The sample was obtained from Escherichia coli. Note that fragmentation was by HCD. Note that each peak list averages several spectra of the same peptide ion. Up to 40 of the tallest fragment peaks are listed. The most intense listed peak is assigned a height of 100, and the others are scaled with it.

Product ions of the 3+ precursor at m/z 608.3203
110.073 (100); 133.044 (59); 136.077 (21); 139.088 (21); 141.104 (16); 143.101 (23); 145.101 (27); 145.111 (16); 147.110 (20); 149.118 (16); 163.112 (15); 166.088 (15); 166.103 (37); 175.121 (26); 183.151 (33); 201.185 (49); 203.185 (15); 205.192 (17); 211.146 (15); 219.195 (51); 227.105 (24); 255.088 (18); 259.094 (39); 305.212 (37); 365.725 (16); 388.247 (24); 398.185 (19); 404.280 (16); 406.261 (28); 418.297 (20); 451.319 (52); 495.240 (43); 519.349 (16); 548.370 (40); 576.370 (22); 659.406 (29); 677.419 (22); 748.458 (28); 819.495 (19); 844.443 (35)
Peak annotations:
- 166.088: y1
- 844.443: y7
- 406.261: b1
- 519.349: b2
- 576.370: b3
- 677.419: b4
- 748.458: b5
- 819.495: b6
- 659.406: b4-H2O
- 548.370: a3
- 398.185: internal PYH
- 495.240: internal PPYH
- 110.073: imm(H)
- 133.044: imm(C(cam))
- 136.077: imm(Y)
- 305.212: whole tag
Call: (itraq8)-TLGTAAC(cam)PPYHIAF (prob. 99%)
Modifications: an iTRAQ 8-plex tag on the N-terminus and carbamidomethylation on C7
Molecular formula: C77[13C]7H127N20[15N]O22S
Calculated monoisotopic mass: 1821.9390 Da
Residues the ladder does not order: P8-A13